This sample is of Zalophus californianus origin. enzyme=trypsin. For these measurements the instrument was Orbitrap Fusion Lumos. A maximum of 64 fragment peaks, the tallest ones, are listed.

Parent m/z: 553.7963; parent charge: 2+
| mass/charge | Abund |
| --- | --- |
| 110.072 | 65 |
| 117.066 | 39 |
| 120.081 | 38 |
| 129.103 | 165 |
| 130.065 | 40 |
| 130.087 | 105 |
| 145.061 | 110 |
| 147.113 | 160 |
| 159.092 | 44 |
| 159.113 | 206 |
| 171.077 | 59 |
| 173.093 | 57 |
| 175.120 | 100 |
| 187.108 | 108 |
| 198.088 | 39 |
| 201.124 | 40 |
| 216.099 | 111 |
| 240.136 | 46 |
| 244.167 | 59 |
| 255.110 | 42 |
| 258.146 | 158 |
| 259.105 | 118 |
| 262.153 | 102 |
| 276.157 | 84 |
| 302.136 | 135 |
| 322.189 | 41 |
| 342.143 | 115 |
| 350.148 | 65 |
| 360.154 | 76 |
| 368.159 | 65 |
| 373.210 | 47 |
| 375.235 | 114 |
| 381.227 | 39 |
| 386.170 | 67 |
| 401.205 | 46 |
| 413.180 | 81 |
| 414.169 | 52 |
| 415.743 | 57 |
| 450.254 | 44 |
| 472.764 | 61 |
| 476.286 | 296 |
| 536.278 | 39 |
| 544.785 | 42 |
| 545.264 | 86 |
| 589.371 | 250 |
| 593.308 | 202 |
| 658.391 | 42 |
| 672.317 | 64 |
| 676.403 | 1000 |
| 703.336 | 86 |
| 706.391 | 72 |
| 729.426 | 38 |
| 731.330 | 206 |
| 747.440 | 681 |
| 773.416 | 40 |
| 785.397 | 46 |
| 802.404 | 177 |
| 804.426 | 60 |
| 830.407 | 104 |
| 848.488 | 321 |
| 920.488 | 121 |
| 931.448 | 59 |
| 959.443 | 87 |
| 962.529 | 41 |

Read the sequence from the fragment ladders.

For the precursor at m/z 553.7963 in charge state 2+, the neutral mass is 1105.578 Da.

Take water plus a proton (19.018) as the start and read the y series from the C-terminus:
y1 147.113: +128.095 = K
y2 244.167: +97.054 = P
y3 381.227: +137.060 = H
y5 593.308: +212.081 = possibly D + P (order not shown)
y6 706.391: +113.083 = L/I
y8 920.488: +214.097 = possibly D + V (order not shown)
From the last y ion to the whole peptide (MH+): 186.10 = possibly W, or S + V (order not shown)

Start at 1.007 (a proton) and follow the b series from the N-terminus:
b2 187.108: +186.101 = possibly S + V (order not shown)
b3 302.136: +115.028 = D
b4 401.205: +99.069 = V

The steps fix {186.101}DVL{212.081}HPK, where a mass stands for residues that they leave open. Mass does not tell L from I, so L stands for either.

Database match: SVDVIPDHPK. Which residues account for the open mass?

186.101: SV, 186.100 by calculation
212.081: PD, 212.080 by calculation
Calculated mass 1105.577 Da; observed 1105.578 Da.

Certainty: near certain
Fragment annotation: y1+ +K 147.113, y2+ +P 244.167, y3+ +H 381.227, y5+ +PD 593.308, y6+ +I 706.391, y8+ +DV 920.488, b2+ +SV 187.108, b3+ +D 302.136, b4+ +V 401.205, y1-H2O+ 129.103, y1-NH3+ 130.087, a2+ 159.113, a4+ 373.210, imm(H) 110.072